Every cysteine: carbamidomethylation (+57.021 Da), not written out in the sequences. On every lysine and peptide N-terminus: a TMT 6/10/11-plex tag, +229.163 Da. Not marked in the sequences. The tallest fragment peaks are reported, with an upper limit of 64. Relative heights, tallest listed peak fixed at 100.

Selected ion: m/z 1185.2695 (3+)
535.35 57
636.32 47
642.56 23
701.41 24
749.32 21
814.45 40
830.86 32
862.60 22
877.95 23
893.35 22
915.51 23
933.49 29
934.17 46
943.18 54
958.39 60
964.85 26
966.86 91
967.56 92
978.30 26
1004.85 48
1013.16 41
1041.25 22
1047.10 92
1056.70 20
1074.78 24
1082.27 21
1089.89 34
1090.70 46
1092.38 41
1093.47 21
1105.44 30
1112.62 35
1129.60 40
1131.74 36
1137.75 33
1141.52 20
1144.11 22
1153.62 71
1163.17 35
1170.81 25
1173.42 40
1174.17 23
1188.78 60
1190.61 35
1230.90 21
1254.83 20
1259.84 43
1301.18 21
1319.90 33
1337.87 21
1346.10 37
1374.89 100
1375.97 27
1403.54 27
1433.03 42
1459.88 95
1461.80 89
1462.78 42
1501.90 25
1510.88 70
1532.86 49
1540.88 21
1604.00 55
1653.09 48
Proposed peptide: VEGSVLESVTDSGSTTTAAASDAPSAALLTTTTGR
Match confidence: 99%
Theoretical neutral mass: 3552.7845 Da
Precursor error: +0.6 ppm
Intensity explained: 48%
Cleavages seen: 17 of 34
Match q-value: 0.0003
Measured neutral mass: 3552.787 Da
Stretches of unproven order: V1-V5, E7-V9, S12-A18, P24-S25, T31-R35
Assignments:
535.35 57 y5
636.32 47 y6
642.56 23 ?
701.41 24 b5
749.32 21 y7
814.45 40 b6
830.86 32 ?
862.60 22 y8
877.95 23 ?
893.35 22 ?
915.51 23 y9-H2O or a7
933.49 29 y9
934.17 46 ?
943.18 54 ?
958.39 60 ?
964.85 26 ?
966.86 91 ?
967.56 92 ?
978.30 26 ?
1004.85 48 y10
1013.16 41 ?
1041.25 22 ?
1047.10 92 b20^2
1056.70 20 ?
1074.78 24 ?
1082.27 21 ?
1089.89 34 ?
1090.70 46 b21^2
1092.38 41 ?
1093.47 21 ?
1105.44 30 y24^2
1112.62 35 ?
1129.60 40 b9
1131.74 36 ?
1137.75 33 ?
1141.52 20 ?
1144.11 22 ?
1153.62 71 ?
1163.17 35 ?
1170.81 25 y12-H2O
1173.42 40 ?
1174.17 23 ?
1188.78 60 y12
1190.61 35 ?
1230.90 21 b10
1254.83 20 ?
1259.84 43 y13
1301.18 21 ?
1319.90 33 ?
1337.87 21 b27-H2O^2
1346.10 37 ?
1374.89 100 y14
1375.97 27 y14+i
1403.54 27 b28^2
1433.03 42 ?
1459.88 95 b29^2
1461.80 89 y15
1462.78 42 y15+i
1501.90 25 ?
1510.88 70 ?
1532.86 49 y16
1540.88 21 ?
1604.00 55 y17
1653.09 48 b33-H2O^2

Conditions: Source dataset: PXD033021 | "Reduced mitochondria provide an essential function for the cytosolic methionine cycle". Species: Paratrimastix pyriformis. Experimental condition: material: cells; tmt channels: differential centrifugation subcellular fractions (LOPIT). Protease: trypsin. Acquisition: CID on Orbitrap Fusion. Low-resolution MS/MS; allow 0.5 m/z on fragment masses.